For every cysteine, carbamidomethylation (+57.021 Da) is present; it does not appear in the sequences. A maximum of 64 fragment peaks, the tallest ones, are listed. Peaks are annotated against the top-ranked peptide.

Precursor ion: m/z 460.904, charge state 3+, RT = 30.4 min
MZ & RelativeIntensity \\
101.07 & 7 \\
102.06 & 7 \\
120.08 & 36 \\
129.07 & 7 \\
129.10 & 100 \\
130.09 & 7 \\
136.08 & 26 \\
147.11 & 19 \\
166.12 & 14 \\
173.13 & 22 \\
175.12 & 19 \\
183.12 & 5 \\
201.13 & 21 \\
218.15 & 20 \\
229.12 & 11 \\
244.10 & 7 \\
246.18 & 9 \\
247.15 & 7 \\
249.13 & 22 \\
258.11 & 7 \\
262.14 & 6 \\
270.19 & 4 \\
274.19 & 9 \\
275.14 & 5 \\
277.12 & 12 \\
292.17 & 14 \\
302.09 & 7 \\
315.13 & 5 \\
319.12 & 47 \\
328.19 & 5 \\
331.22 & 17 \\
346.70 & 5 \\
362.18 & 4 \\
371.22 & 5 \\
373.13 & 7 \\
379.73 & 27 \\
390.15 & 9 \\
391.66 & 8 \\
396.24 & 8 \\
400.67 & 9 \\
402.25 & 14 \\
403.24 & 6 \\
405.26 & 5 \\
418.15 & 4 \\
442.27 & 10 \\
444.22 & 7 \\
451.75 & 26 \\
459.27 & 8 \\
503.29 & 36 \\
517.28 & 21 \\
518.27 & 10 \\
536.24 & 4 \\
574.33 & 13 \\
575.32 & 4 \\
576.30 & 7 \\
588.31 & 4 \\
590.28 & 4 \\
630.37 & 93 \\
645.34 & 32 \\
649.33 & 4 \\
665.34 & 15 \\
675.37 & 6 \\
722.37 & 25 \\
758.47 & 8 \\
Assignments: 120.08 is imm. F, 175.12 is y1, 274.19 is y2, 518.27 is y4, 665.34 is y5
First choice: KTEQTQFDEVR
Reliability: good, 90%
Not ruled out: -
Chemical formula: C58H93N17O22
Backbone bonds with an ion: 4 of 10
Organism: Carnobacterium maltaromaticum
Measured neutral mass: 1379.690 Da

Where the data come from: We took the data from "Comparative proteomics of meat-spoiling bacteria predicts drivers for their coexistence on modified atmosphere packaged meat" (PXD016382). Conditions of this sample: material: bacterial cells; medium: meat simulation medium; time: exponential growth phase. Digestion was done with trypsin. Acquired on Q Exactive HF-X with HCD.